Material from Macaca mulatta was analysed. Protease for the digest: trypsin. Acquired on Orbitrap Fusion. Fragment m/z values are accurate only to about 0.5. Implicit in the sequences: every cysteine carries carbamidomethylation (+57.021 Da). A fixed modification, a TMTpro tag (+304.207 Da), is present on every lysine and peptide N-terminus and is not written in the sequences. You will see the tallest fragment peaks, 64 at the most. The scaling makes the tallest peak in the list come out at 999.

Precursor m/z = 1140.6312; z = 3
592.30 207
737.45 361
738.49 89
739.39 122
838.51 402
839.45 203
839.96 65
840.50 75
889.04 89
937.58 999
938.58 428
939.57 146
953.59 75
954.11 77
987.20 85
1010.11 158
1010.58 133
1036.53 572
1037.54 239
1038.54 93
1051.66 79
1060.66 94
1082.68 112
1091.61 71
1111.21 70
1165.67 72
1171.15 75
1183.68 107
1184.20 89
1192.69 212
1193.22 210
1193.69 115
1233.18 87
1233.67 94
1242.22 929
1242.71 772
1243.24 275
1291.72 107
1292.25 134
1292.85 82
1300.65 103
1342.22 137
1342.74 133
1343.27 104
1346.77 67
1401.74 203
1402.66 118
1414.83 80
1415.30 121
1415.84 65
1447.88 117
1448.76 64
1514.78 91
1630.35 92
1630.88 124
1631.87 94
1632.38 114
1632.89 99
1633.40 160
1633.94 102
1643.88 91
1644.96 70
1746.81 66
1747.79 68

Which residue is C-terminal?
That is lysine (K).

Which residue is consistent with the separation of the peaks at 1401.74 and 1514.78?
A difference of 113.04 is observed; it matches leucine or isoleucine (L/I), residue mass 113.08.

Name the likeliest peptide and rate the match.
ATDFVVPGPGKVEITYTPSDGTQK (0.99)

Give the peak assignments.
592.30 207 b_3
737.45 361 y_4
738.49 89 y_4 13C
739.39 122 b_4
838.51 402 b_5
839.45 203 b_5 13C
839.96 65 b_11²⁺
840.50 75 unassigned
889.04 89 b_12²⁺
937.58 999 b_6
938.58 428 b_6 13C
939.57 146 unassigned
953.59 75 b_13²⁺
954.11 77 unassigned
987.20 85 unassigned
1010.11 158 b_14²⁺
1010.58 133 unassigned
1036.53 572 y_7
1037.54 239 y_7 13C
1038.54 93 unassigned
1051.66 79 b_15-H2O²⁺
1060.66 94 b_15²⁺
1082.68 112 unassigned
1091.61 71 b_8
1111.21 70 unassigned
1165.67 72 unassigned
1171.15 75 unassigned
1183.68 107 b_17-H2O²⁺
1184.20 89 unassigned
1192.69 212 b_17²⁺
1193.22 210 unassigned
1193.69 115 unassigned
1233.18 87 y_18-H2O²⁺ or b_18-NH3²⁺
1233.67 94 unassigned
1242.22 929 y_18²⁺
1242.71 772 unassigned
1243.24 275 unassigned
1291.72 107 y_19²⁺
1292.25 134 unassigned
1292.85 82 unassigned
1300.65 103 y_9
1342.22 137 b_20²⁺
1342.74 133 unassigned
1343.27 104 unassigned
1346.77 67 unassigned
1401.74 203 y_10
1402.66 118 y_10 13C
1414.83 80 y_21²⁺
1415.30 121 unassigned
1415.84 65 unassigned
1447.88 117 unassigned
1448.76 64 unassigned
1514.78 91 y_11
1630.35 92 unassigned
1630.88 124 unassigned
1631.87 94 unassigned
1632.38 114 unassigned
1632.89 99 unassigned
1633.40 160 unassigned
1633.94 102 unassigned
1643.88 91 y_12
1644.96 70 y_12 13C
1746.81 66 unassigned
1747.79 68 unassigned

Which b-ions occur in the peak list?
b3, b4, b5, b6, b8, b11, b12, b13, b14, b15, b17 and b20.

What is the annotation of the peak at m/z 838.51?
m/z 838.51 is identified as b_5, representing the first 5 residues (ATDFV), charge 1+.

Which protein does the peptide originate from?
Isocitrate dehydrogenase [NADP] (IDH1, F7GN57), residues 141 to 164 (shared; other genes: 1).